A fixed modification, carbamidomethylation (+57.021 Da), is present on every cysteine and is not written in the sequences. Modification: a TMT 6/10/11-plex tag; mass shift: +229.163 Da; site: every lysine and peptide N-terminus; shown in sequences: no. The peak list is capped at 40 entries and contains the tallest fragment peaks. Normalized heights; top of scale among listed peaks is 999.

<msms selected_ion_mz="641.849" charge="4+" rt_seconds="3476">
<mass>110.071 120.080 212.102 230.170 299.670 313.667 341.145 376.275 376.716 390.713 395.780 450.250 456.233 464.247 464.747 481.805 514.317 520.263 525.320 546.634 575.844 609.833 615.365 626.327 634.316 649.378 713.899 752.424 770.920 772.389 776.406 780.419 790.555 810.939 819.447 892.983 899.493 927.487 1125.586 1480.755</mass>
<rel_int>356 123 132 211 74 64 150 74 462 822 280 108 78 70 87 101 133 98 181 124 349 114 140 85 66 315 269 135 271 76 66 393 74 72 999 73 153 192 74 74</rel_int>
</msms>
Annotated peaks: 376.28 is y1 +K, 790.56 is y3 +GK, 395.78 is y3++, 481.81 is y5++ +GD, 525.32 is y6++ +S, 575.84 is y7++ +T, 649.38 is y8++ +F, 713.90 is y9++ +E, 770.92 is y10++ +N, 819.45 is y11++ +P, 546.63 is y11+++, 892.98 is y12++ +F, 514.32 is b3 +VGQ, 780.42 is b5 +EH, 390.71 is b5++, 927.49 is b6 +F, 464.25 is b6++, 634.32 is b9++ +PNE, 810.94 is y11-NH3++, 752.42 is a5, 899.49 is a6, 212.10 is PN internal, 341.15 is PNE internal, 110.07 is H immonium, 120.08 is F immonium, 230.17 is whole tag
Candidates:
1) VGQEHFPNEFTSGDGKK 99%
Mods: only the fixed ones; Intensity explained: 79%; Backbone bonds with an ion: 11 of 16; Species: Felis catus; Neutral mass: 2563.367 Da; Residues the ladder does not order: V1-Q3, E4-H5, G13-D14, G15-K16

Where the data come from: This sample is of Felis catus origin. Conditions of this sample: material: kidney cortex. Proteolysis: trypsin. Instrument for these spectra: Orbitrap Fusion Lumos.